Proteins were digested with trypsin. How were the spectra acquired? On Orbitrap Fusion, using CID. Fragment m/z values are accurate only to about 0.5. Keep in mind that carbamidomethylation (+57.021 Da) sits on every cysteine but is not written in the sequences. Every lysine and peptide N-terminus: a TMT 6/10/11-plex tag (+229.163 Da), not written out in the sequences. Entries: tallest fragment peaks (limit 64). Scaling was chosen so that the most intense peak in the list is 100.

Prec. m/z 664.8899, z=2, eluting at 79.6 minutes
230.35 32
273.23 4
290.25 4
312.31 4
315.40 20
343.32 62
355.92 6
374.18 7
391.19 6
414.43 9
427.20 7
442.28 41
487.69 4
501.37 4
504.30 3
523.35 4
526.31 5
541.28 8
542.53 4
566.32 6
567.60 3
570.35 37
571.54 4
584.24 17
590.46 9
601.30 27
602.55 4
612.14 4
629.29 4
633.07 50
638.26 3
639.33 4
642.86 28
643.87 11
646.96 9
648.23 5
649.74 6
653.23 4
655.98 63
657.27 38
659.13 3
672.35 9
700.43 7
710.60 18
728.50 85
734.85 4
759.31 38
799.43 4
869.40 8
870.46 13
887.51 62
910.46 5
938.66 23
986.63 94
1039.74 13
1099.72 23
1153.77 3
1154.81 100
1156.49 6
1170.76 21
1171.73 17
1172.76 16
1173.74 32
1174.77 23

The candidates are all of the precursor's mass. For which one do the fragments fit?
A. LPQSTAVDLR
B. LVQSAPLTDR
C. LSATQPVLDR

B: LVQSAPLTDR.

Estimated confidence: almost certain
Annotated peaks:
290.25  y2
391.19  y3
504.30  y4
601.30  y5
672.35  y6
759.31  y7
887.51  y8
986.63  y9
343.32  b1
442.28  b2
570.35  b3
657.27  b4
728.50  b5
938.66  b7
1039.74  b8
1154.81  b9
273.23  y2-17
374.18  y3-17
584.24  y5-17
869.40  y8-18
870.46  y8-17
639.33  b4-18
710.60  b5-18
315.40  a1
414.43  a2
655.98  precursor-18(2+)
571.54  b3 M+1